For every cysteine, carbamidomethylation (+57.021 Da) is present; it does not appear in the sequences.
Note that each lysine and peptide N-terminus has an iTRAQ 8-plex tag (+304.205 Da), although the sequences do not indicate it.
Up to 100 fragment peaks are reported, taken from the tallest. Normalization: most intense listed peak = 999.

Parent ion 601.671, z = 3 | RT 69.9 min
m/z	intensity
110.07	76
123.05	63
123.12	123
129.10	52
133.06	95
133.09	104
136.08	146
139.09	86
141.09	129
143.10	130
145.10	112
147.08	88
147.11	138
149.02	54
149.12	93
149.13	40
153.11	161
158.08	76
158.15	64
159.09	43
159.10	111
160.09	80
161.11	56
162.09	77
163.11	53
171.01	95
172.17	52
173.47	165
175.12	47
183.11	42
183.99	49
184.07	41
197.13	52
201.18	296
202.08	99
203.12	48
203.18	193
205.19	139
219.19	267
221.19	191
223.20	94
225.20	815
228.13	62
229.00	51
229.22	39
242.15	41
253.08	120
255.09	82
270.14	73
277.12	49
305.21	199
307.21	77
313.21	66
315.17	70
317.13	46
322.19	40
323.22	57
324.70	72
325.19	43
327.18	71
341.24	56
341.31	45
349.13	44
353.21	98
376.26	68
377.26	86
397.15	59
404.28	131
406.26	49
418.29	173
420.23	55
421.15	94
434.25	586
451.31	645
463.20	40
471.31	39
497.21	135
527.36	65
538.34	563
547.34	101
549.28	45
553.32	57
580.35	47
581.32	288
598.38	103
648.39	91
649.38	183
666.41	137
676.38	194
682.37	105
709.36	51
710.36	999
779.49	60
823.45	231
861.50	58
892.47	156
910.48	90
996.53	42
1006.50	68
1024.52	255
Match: EFEISNLQSK
ID confidence: weak
Close rivals: EFELSNLQSK, weak
Peaks accounted for, assuming the first: 710.36: b3 | 451.31: y1 | 434.25: b1 | 538.34: y2 | 581.32: b2 | 1024.52: b6 | 823.45: b4 | 676.38: y9-H2O++ | 649.38: y3-NH3 | 892.47: b5-H2O | 666.41: y3 | 682.37: a3 | 547.34: y7++ | 648.39: y3-H2O | 910.48: b5 | 324.70: y3-H2O++ | 315.17: internal-ISN | 1006.50: b6-H2O | 779.49: y4 | 553.32: a2 | 406.26: a1 | 325.19: y3-NH3++ | 996.53: a6

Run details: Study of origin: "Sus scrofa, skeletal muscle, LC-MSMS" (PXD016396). The sample comes from Sus scrofa domesticus. Sample conditions: run type: fraction series; strain: Duroc x Landrace x Large White crossbred; material: longissimus dorsi skeletal muscle; multiplexed diets: control (1.31% lysine), lysine deficiency (0.83% lysine), lysine rescue, pooled reference; fraction: 12. Protein cleavage by trypsin. Instrument = Orbitrap Fusion; fragmentation = HCD.